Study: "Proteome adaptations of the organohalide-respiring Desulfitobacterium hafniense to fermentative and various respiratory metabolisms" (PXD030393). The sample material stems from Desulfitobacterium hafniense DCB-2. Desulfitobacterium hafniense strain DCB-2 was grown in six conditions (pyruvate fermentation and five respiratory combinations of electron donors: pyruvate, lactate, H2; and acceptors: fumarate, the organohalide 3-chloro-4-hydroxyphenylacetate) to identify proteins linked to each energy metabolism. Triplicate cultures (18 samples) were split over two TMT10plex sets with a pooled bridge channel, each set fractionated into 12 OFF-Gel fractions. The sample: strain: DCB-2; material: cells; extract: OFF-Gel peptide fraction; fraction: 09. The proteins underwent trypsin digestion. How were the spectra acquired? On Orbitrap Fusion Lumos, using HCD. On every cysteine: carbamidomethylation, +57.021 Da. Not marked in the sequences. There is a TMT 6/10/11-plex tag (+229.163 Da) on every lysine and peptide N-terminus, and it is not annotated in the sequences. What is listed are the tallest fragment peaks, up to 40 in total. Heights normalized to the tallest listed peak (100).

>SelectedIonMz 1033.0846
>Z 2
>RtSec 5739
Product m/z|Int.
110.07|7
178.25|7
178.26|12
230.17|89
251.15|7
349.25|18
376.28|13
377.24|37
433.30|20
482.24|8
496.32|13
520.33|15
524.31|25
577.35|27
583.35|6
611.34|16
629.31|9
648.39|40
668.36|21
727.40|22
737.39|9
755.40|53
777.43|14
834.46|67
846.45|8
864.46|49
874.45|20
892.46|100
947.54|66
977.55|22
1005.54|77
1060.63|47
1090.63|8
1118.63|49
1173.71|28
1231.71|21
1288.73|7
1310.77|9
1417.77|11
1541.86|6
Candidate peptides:
1. FFSGSHLILGEAGSGK | almost certain
Modifications: only the fixed ones; Formula: C89[13C]8H151N21[15N]2O26; Calculated mass: 2064.1410 Da; Intensity explained: 96%; Cleavages seen: 15 of 15; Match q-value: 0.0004; From protein: Uncharacterized protein (Dhaf_0837, B8FX14); Species: Desulfitobacterium hafniense; Precursor neutral mass: 2064.155 Da; Order not fixed by the main ion series: none
Fragment assignments: 110.07 imm. H, 230.17 cleaved tag, 251.15 HL internal, 349.25 a1, 376.28 y1, 377.24 b1, 433.30 y2, 496.32 a2, 520.33 y3, 524.31 b2, 577.35 y4, 583.35 a3, 611.34 b3, 648.39 y5, 668.36 b4, 727.40 a5, 737.39 b5-H2O, 755.40 b5, 777.43 y6, 834.46 y7, 864.46 a6, 874.45 b6-H2O, 892.46 b6, 947.54 y8, 977.55 a7, 1005.54 b7, 1060.63 y9, 1090.63 a8, 1118.63 b8, 1173.71 y10, 1231.71 b9, 1288.73 b10, 1310.77 y11, 1417.77 b11, 1541.86 y14